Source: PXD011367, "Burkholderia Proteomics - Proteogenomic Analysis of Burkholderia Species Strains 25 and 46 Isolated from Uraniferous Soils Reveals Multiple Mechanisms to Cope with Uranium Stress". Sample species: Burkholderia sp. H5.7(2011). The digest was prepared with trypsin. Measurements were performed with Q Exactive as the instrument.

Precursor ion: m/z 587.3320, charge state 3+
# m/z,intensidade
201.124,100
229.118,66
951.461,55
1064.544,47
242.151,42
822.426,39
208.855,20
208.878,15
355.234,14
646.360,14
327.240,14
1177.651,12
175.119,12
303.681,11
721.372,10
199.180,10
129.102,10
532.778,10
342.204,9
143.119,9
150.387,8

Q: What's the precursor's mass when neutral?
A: The neutral mass is 1758.974 Da, from (m/z − 1.00728) × 3.

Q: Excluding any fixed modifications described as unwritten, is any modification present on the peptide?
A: No, nothing to report.

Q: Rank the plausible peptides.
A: DLIAGLLLETYHFVR (confidence 0.99)

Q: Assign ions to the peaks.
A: 201.124 -> a2, 229.118 -> b2, 951.461 -> y7, 1064.544 -> y8, 242.151 -> int. IAG, 822.426 -> y6, 355.234 -> int. LIAG, 1177.651 -> y9, 175.119 -> y1, 721.372 -> y5, 532.778 -> y8(2+), 342.204 -> b3